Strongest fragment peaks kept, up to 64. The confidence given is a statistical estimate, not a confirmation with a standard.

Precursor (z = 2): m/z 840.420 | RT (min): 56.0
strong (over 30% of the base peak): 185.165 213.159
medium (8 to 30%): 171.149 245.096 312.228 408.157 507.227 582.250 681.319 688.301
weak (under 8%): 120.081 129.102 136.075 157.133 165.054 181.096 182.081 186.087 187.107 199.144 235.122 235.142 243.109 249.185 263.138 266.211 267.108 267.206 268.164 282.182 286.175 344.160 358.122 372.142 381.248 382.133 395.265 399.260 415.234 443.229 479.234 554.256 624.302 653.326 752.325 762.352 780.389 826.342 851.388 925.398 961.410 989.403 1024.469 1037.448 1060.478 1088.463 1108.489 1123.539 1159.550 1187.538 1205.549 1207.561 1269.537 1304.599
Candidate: VLVVSIDEHPM[Oxidation]YVY
Confidence in the match: 0.40
Other contenders: none of these (0.60)
Peaks accounted for:
  136.075 imm. Y
  171.149 VV-CO internal
  182.081 y1
  185.165 a2
  187.107 VS internal
  199.144 VV internal
  213.159 b2
  245.096 PM[Oxidation] internal
  263.138 y2-H2O
  267.108 EH internal
  268.164 VVS-H2O internal
  286.175 VVS internal
  312.228 b3
  382.133 DEH internal
  399.260 LVVS internal
  408.157 PM[Oxidation]Y internal
  507.227 PM[Oxidation]YV internal
  624.302 y5-CH4SO
  688.301 y5
  1205.549 y10-CH4SO
  1269.537 y10

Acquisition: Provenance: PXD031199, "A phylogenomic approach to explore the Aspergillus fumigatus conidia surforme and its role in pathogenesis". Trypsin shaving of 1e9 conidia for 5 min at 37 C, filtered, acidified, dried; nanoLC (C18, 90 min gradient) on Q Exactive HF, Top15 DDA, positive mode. Conditions of this sample: material: conidial surface peptides (trypsin shaving); medium: potato dextrose agar. Digested with trypsin. Tandem mass spectra were obtained on Q Exactive HF.